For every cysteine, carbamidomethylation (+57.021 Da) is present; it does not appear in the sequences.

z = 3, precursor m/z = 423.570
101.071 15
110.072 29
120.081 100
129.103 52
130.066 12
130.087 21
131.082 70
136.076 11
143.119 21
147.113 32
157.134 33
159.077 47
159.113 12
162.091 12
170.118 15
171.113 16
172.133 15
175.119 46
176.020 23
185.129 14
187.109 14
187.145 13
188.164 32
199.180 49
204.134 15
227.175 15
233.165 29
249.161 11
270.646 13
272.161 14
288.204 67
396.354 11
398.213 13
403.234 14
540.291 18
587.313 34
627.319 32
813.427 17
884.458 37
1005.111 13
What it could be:
  SALLASVSHDLR - almost certain
Mods: none; Chemical formula: C54H93N17O18; Backbone bonds with an ion: 9 of 11; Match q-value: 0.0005
Fragment annotation: 175.119 = y1; 288.204 = y2; 403.234 = y3; 540.291 = y4; 270.646 = y4++; 627.319 = y5; 813.427 = y7; 884.458 = y8; 159.077 = b2; 272.161 = b3; 398.213 = y7-H2O++; 131.082 = a2; 110.072 = immonium H

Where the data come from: enzyme=trypsin. Spectra were acquired by HCD fragmentation; the instrument was Q Exactive HF.